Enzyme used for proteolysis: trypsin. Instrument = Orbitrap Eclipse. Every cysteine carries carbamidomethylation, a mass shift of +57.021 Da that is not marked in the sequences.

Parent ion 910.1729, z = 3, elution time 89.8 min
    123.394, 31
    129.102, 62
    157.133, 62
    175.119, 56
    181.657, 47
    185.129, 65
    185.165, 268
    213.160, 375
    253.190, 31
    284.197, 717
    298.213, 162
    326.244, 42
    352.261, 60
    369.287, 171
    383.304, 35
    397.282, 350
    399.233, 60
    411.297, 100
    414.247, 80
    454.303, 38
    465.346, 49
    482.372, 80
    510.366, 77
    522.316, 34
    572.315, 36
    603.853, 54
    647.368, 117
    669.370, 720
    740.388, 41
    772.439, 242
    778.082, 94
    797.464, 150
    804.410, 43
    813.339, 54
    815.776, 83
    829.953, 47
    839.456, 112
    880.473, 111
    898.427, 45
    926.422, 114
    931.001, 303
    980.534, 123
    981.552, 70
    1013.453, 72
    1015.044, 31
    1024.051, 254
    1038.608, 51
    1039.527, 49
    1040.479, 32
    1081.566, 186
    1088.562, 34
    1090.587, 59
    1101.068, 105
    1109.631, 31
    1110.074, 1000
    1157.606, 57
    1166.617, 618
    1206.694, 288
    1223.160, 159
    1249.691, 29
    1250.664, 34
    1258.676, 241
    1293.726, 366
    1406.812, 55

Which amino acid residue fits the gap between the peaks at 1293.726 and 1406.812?
The difference is 113.086, which corresponds to leucine or isoleucine (L/I), residue mass 113.084.

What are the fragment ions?
y1 +R at 175.12; y4 +PAA at 414.25; y6 +GT at 572.32; y7 +P at 669.37; y8 +K at 797.46; y8++ at 399.23; y11 +GAI at 1038.61; y13 +PA at 1206.69; y13++ at 603.85; y14 +S at 1293.73; y14++ at 647.37; y15 +I at 1406.81; y16++ +H at 772.44; y17++ +D at 829.95; y18++ +T at 880.47; y19++ +T at 931.00; y20++ +V at 980.53; y21++ +S at 1024.05; y22++ +D at 1081.57; y23++ +G at 1110.07; y24++ +L at 1166.62; y25++ +L at 1223.16; y25+++ at 815.78; y26++ +A at 1258.68; y26+++ at 839.46; b2 +VL at 213.16; b3 +A at 284.20; b4 +L at 397.28; b5 +L at 510.37; y21-H2O++ at 1015.04; y23-H2O++ at 1101.07; y24-H2O++ at 1157.61; a2 at 185.17; a4 at 369.29; a5 at 482.37; int LA-CO at 157.13; int LA at 185.13; int LAL at 298.21; int LALL at 411.30

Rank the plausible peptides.
VLALLGDSVTTDHISPAGAIKPGTPAAR (99%)